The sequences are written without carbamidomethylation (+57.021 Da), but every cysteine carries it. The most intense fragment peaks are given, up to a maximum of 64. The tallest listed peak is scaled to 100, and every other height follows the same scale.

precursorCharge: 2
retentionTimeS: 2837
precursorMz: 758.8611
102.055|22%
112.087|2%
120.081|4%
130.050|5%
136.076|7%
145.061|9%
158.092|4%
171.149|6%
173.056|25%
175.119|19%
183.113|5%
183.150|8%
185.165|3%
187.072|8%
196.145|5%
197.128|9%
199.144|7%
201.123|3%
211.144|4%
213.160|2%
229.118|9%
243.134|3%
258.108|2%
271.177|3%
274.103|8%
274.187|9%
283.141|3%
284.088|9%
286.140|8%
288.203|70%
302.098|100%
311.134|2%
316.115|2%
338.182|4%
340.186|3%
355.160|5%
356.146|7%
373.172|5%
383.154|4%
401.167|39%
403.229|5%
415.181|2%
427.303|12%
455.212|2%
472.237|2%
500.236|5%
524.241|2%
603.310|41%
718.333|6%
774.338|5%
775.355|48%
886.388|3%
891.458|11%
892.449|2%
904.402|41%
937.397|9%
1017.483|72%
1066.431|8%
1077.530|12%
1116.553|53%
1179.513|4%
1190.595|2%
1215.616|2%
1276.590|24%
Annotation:
175.119: y1
288.203: y2
403.229: y3
603.310: y5
718.333: y6
775.355: y7
904.402: y8
1017.483: y9
1116.553: y10
1215.616: y11
173.056: b2
302.098: b3
401.167: b4
500.236: b5
158.092: y1-NH3
271.177: y2-NH3
886.388: y8-H2O
284.088: b3-H2O
383.154: b4-H2O
145.061: a2
274.103: a3
373.172: a4
472.237: a5
171.149: internal-VV-CO
185.165: internal-VL-CO
187.072: internal-GE
199.144: internal-VV
201.123: internal-EV-CO
213.160: internal-VL
229.118: internal-EV
243.134: internal-LE
286.140: internal-GEV
316.115: internal-DAE
415.181: internal-LEGD
102.055: Imm-E
112.087: Imm-R-NH3
Ranking:
1. DGEVVLEGDAEDLR - confident
Modified residues: none
Mass error: +1.6 ppm
Cleavages seen: 11 of 13
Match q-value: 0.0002
Residues the ladder does not order: D1-G2, A10-E11

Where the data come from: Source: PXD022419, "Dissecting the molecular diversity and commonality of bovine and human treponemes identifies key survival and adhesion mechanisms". Sample conditions: organism: Treponema pedis; material: cell pellet. Proteolysis: trypsin. Spectra were acquired on Q Exactive.